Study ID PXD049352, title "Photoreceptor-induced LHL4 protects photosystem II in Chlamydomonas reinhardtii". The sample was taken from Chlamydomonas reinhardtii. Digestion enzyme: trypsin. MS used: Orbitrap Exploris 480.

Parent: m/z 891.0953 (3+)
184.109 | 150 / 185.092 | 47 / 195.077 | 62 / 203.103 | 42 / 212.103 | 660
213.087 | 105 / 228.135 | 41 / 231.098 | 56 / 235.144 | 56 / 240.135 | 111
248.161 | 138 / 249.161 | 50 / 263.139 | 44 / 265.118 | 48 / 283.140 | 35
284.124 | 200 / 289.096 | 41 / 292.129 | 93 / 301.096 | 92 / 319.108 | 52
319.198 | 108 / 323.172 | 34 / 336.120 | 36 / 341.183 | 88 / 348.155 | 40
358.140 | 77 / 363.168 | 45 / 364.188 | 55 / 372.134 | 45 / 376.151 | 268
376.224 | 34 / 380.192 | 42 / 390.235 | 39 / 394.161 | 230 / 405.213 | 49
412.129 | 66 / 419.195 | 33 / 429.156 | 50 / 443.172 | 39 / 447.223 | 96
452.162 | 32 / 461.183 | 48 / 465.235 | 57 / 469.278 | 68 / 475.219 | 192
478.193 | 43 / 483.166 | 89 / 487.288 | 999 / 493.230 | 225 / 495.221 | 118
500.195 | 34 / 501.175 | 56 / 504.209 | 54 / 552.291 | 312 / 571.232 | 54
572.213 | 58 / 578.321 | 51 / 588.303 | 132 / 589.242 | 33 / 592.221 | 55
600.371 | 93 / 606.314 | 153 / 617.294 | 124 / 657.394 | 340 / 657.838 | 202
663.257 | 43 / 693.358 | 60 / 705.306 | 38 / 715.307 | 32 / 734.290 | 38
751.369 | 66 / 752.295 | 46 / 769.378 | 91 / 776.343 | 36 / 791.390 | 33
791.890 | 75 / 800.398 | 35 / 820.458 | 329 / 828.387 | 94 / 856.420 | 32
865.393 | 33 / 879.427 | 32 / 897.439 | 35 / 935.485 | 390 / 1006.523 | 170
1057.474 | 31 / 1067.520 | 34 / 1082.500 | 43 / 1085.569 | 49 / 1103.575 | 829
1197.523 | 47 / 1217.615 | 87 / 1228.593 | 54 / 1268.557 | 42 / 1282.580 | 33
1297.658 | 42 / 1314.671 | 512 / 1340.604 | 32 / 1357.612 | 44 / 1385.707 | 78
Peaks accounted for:
  248.161 y2 +TK
  319.198 y3 +A
  390.235 y4 +A
  487.288 y5 +P
  600.371 y6 +L
  657.394 y7 +G
  820.458 y8 +Y
  935.485 y9 +D
  1006.523 y10 +A
  1103.575 y11 +P
  552.291 y11++
  1217.615 y12 +N
  1314.671 y13 +P
  657.838 y13++
  1385.707 y14 +A
  693.358 y14++
  231.098 b2 +ET
  394.161 b3 +Y
  493.230 b4 +V
  606.314 b5 +L
  769.378 b6 +Y
  897.439 b7 +Q
  1057.474 b8 +C[Carbamidomethyl]
  1357.612 b12
  469.278 y5-H2O
  235.144 y5-H2O++
  1085.569 y11-H2O
  213.087 b2-H2O
  376.151 b3-H2O
  475.219 b4-H2O
  588.303 b5-H2O
  751.369 b6-H2O
  879.427 b7-H2O
  1197.523 b10-H2O
  1268.557 b11-H2O
  203.103 a2
  465.235 a4
  578.321 a5
  184.109 int(PN-CO)
  212.103 int(PN)
  240.135 int(AAP)
  263.139 int(YV)
  265.118 int(TY)
  283.140 int(APN)
  284.124 int(PAD)
  289.096 int(QC[Carbamidomethyl])
  292.129 int(YQ)
  301.096 int(C[Carbamidomethyl]GT-H2O)
  319.108 int(C[Carbamidomethyl]GT)
  336.120 int(DYG)
  341.183 int(TAAP)
  364.188 int(TYV)
  376.224 int(YVL)
  380.192 int(APNP)
  405.213 int(LYQ)
  452.162 int(YQC[Carbamidomethyl])
  495.221 int(PNPAD)
  504.209 int(PADYG)
  617.294 int(PADYGL)
Proposed peptides:
1. ETYVLYQC[Carbamidomethyl]GTAAPNPADYGLPAATK: 0.99
PTMs: carbamidomethylation on C8
Formula: C119H179N29O39S
Calculated monoisotopic mass: 2670.2636 Da
Error: +0.2 ppm
Matched intensity: 82%
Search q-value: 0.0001
Protein's organism: Chlamydomonas reinhardtii
Neutral mass: 2670.264 Da